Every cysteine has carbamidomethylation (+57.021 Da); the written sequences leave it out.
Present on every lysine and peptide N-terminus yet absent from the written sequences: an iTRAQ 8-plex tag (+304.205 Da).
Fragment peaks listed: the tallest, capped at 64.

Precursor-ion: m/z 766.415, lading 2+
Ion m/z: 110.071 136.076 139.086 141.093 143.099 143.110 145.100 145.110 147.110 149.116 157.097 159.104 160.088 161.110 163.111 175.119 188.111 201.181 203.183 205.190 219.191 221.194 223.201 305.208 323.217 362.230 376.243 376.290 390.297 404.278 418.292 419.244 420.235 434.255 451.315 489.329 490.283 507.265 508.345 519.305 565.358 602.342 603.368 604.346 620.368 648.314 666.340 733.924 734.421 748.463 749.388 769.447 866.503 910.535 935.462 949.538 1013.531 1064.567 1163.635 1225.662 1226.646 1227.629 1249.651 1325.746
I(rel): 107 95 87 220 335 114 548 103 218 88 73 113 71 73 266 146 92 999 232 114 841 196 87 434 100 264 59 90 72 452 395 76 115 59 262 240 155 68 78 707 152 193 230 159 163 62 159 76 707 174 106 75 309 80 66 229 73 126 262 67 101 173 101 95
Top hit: VDM(ox)PGFGGK
P(correct): 0.90
Other possibilities: nothing close
Modified residues: oxidation on M3 | Elemental formula: C54[13C]14H110N16[15N]2O19S | Monoisotopic mass: 1530.8326 Da | Explained intensity: 32% | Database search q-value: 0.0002 | Taxon: Penaeus vannamei | Precursor neutral mass: 1530.815 Da
Ions assigned: [(451.315, "y1 +K"), (508.345, "y2 +G"), (565.358, "y3 +G"), (769.447, "y5 +GF"), (866.503, "y6 +P"), (1013.531, "y7 +M(ox)"), (507.265, "y7²⁺"), (404.278, "b1 +V"), (519.305, "b2 +D"), (666.340, "b3 +M(ox)"), (949.538, "y7-CH4SO"), (1064.567, "y8-CH4SO"), (602.342, "b3-CH4SO"), (376.290, "a1"), (734.421, "p-CH4SO²⁺"), (305.208, "whole tag")]

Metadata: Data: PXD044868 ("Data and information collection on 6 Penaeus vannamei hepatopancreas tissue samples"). Sampled organism(s): Penaeus vannamei. Recorded for this sample: material: hepatopancreas; treatment: white spot syndrome virus infection; time: 12 h post infection. Peptides were generated by digestion with trypsin. MS used: Q Exactive HF.